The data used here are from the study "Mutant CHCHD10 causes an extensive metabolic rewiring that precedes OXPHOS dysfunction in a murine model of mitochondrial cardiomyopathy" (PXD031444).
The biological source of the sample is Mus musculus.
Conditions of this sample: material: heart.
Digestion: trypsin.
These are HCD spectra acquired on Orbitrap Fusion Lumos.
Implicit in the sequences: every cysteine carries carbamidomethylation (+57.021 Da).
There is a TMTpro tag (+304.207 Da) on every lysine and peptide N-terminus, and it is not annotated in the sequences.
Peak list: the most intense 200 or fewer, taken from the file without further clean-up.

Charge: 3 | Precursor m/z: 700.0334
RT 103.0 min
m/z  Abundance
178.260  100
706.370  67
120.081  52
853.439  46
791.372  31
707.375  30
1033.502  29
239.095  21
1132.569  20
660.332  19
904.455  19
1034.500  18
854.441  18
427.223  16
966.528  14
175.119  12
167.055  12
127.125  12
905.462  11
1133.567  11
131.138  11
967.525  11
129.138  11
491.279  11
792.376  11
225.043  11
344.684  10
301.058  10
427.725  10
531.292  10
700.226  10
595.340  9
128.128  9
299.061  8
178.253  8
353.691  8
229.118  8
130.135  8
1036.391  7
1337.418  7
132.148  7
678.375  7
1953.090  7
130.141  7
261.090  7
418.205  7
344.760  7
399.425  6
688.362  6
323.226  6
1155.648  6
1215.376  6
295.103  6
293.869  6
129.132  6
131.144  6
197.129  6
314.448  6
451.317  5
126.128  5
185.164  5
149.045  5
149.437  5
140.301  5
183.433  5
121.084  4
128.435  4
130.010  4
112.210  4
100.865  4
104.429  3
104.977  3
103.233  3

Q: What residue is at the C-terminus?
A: Residue: arginine (R).

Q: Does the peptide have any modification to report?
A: None.

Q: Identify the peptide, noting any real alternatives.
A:
1) ADSQFLVEIMEINER (prob. 99%)

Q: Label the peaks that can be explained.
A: b4 (706.370) | F immonium (120.081) | b5 (853.439) | y6 (791.372) | b4 M+1 (707.375) | y8 (1033.502) | y9 (1132.569) | y5 (660.332) | y7 (904.455) | y8 M+1 (1034.500) | b5 M+1 (854.441) | b6 (966.528) | y1 (175.119) | reporter ion (127.125) | y7 M+1 (905.462) | y9 M+1 (1133.567) | reporter ion (131.138) | b6 M+1 (967.525) | reporter ion (129.138) | b2 (491.279) | y6 M+1 (792.376) | y4 (531.292) | reporter ion (128.128) | internal-VE (229.118) | reporter ion (130.135) | reporter ion (132.148) | a4 (678.375) | reporter ion (130.141) | internal-ME (261.090) | y3 (418.205) | b4-18 (688.362) | reporter ion (129.132) | reporter ion (131.144) | reporter ion (126.128) | F immonium M+1 (121.084)

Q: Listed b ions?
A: b2, b4, b5 and b6.

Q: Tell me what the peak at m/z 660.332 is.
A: The ion at m/z 660.332 is y5, corresponding to the last 5 residues (EINER), charge 1+.

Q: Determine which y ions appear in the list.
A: y1, y3, y4, y5, y6, y7, y8 and y9.